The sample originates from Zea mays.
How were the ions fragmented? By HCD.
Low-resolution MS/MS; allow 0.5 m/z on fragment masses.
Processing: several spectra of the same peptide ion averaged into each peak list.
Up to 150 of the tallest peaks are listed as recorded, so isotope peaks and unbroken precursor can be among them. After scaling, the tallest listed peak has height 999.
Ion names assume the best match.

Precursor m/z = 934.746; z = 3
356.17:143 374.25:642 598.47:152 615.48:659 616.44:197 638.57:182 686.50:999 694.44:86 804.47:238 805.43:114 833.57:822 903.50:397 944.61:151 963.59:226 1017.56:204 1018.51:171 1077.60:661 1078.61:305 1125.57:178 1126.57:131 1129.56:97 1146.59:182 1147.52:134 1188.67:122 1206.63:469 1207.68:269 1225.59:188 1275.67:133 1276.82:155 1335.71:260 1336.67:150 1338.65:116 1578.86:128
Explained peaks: 374.25 -> y3 | 598.47 -> y5-NH3 | 615.48 -> y5 | 616.44 -> y5 iso1 | 686.50 -> y6 | 833.57 -> y7 | 944.61 -> y8-H2O | 1077.60 -> y9 | 1078.61 -> y9 iso1 | 1125.57 -> b10 | 1126.57 -> b10 iso1 | 1188.67 -> y10-H2O | 1206.63 -> y10 | 1207.68 -> y10 iso1 | 1276.82 -> y22++ | 1335.71 -> y11 | 1336.67 -> y11 iso1 | 1338.65 -> b12 | 1578.86 -> y13
Putative peptide: SYAPPEHNDNVNEEEDEFAQLAQR 90%
Modifications: none
Molecular formula: C118H172N34O46
Theoretical neutral mass: 2801.2165 Da